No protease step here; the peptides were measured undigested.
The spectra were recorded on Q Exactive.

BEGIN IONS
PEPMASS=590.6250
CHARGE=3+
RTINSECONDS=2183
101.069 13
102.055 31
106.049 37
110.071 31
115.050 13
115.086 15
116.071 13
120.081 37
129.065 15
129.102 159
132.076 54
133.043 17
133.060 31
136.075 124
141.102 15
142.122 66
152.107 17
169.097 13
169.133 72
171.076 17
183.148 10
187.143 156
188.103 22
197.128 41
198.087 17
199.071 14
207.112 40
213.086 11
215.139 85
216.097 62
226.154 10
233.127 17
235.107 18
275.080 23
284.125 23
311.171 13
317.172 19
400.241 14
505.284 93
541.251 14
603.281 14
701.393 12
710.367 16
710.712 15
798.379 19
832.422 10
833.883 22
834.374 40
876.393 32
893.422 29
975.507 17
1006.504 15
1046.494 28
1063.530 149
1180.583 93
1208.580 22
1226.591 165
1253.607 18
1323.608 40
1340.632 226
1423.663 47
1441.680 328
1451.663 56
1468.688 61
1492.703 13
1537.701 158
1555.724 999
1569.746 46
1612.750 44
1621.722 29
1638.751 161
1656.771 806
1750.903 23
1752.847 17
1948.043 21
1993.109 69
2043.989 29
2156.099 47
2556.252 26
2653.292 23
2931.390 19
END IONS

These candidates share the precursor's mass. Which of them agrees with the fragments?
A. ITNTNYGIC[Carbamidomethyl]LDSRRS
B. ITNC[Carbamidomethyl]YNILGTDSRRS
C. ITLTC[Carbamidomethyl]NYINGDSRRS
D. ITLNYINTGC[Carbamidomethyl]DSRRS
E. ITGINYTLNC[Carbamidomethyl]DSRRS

Chosen: A (ITNTNYGIC[Carbamidomethyl]LDSRRS).

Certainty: near certain
Peak labels:
1555.72 y13
1656.77 y14
1441.68 y12
1340.63 y11
1226.59 y10
1638.75 y14-H2O
1537.70 y13-H2O
187.14 a2
1063.53 y9
136.08 imm(Y)
505.28 y4
215.14 b2
216.10 internal TN
1423.66 y12-H2O
197.13 b2-H2O
1323.61 y11-NH3
106.05 y1
876.39 y7-NH3
893.42 y7
1046.49 y9-NH3
188.10 internal TN-CO
1208.58 y10-H2O
133.04 imm(C(cam))
198.09 internal TN-H2O
1006.50 y8
400.24 y3-H2O
603.28 y5-NH3
311.17 b3-H2O